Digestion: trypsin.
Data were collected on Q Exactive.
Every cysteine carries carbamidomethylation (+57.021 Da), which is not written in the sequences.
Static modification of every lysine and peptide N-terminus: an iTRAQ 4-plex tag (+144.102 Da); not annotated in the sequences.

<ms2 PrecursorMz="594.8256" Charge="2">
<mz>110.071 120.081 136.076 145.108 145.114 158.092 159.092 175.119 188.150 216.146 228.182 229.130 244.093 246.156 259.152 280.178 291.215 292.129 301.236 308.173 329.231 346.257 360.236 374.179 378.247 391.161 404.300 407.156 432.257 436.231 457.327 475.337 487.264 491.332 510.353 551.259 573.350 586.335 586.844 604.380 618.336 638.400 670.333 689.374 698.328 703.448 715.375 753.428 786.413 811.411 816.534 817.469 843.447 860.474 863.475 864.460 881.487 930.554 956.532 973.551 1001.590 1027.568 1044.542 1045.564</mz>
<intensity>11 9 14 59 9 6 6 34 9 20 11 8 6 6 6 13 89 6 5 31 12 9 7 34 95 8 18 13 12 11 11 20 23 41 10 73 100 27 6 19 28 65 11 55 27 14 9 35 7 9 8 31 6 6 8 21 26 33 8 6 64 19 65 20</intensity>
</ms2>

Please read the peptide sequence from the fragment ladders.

Precursor record: m/z 594.8256 | charge 2+ | neutral mass 1187.637 Da.

y series, read from the C-terminus, starting from water plus a proton (19.018):
y1 291.215: +272.197 = K(+144.10)
y2 378.247: +87.032 = S
y3 491.332: +113.085 = L/I
y4 638.400: +147.068 = F
y5 753.428: +115.028 = D
y6 881.487: +128.059 = Q
The last y ion falls 307.16 short of MH+, which corresponds to Y with the terminal +144.10

The b ions, taken from the N-terminus, build up from a proton (1.007):
b1 308.173: +307.166 = Y with the terminal +144.10
b2 436.231: +128.058 = Q
b3 551.259: +115.028 = D
b4 698.328: +147.069 = F
b5 811.411: +113.083 = L/I
How far from the last b ion to MH+ minus water? 359.22 = a gap (could be K(+144.10) + S, in either order)

The peptide YQDFLSK is the match, with a theoretical mass of 1187.643 Da. Caveat: nothing in these steps tells L from I.

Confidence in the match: confident
Ions assigned: 378.247 -> y2 | 291.215 -> y1 | 551.259 -> b3 | 638.400 -> y4 | 145.108 -> cleaved tag | 491.332 -> y3 | 753.428 -> y5 | 308.173 -> b1 | 698.328 -> b4 | 881.487 -> y6 | 864.460 -> y6-NH3 | 136.076 -> immonium Y | 280.178 -> a1 | 670.333 -> a4 | 436.231 -> b2 | 120.081 -> immonium F | 811.411 -> b5 | 391.161 -> internal QDF | 863.475 -> y6-H2O | 360.236 -> y2-H2O